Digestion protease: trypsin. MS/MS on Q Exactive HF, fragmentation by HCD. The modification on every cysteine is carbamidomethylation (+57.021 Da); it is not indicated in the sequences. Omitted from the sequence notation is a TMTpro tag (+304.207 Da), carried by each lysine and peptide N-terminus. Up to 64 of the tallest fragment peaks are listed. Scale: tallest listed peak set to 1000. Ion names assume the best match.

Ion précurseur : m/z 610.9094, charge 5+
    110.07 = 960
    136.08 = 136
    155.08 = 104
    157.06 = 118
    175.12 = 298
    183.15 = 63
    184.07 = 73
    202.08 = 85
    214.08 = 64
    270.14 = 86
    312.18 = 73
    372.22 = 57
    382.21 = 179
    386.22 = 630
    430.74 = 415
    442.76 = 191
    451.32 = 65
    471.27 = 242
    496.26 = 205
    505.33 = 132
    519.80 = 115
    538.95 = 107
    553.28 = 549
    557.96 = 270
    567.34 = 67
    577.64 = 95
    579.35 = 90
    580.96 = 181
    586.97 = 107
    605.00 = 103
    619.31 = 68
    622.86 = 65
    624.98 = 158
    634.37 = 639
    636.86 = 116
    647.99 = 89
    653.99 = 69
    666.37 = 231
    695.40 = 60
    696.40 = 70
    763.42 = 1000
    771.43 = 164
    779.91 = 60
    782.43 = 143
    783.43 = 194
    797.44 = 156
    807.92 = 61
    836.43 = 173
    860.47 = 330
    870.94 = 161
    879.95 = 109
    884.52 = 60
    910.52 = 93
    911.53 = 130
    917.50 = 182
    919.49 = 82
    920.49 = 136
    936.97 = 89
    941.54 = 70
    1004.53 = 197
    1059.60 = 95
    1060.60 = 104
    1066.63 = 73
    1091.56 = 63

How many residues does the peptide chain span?
30 amino acid residues.

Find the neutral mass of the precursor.
3049.511 Da, obtained as 5 × (m/z − 1.00728).

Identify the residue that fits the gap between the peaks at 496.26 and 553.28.
The gap comes to 57.02. The residue that fits is glycine (G), residue mass 57.02.

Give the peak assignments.
175.12 -> y_1 +R; 312.18 -> y_2 +H; 496.26 -> y_4 +PS; 553.28 -> y_5 +G; 666.37 -> y_6 +L; 763.42 -> y_7 +P; 382.21 -> y_7++; 860.47 -> y_8 +P; 430.74 -> y_8++; 917.50 -> y_9 +G; 1004.53 -> y_10 +S; 1091.56 -> y_11 +S; 505.33 -> b_2 +SL; 634.37 -> b_3 +E; 771.43 -> b_4 +H; 386.22 -> b_4++; 884.52 -> b_5 +L; 442.76 -> b_5++; 941.54 -> b_6 +G; 471.27 -> b_6++; 519.80 -> b_7++ +P; 636.86 -> b_9++ +PH; 807.92 -> b_15++; 538.95 -> b_15+++; 836.43 -> b_16++ +G; 557.96 -> b_16+++; 879.95 -> b_17++ +S; 586.97 -> b_17+++; 936.97 -> b_18++ +N; 624.98 -> b_18+++; 653.99 -> b_19+++ +S; 870.94 -> b_17-H2O++; 155.08 -> internal-GP; 184.07 -> internal-SN-H2O; 202.08 -> internal-SN; 110.07 -> H immonium

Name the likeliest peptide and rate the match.
- SLEHLGPPHGGGGGGGSNSSSGPPLGPSHR | confident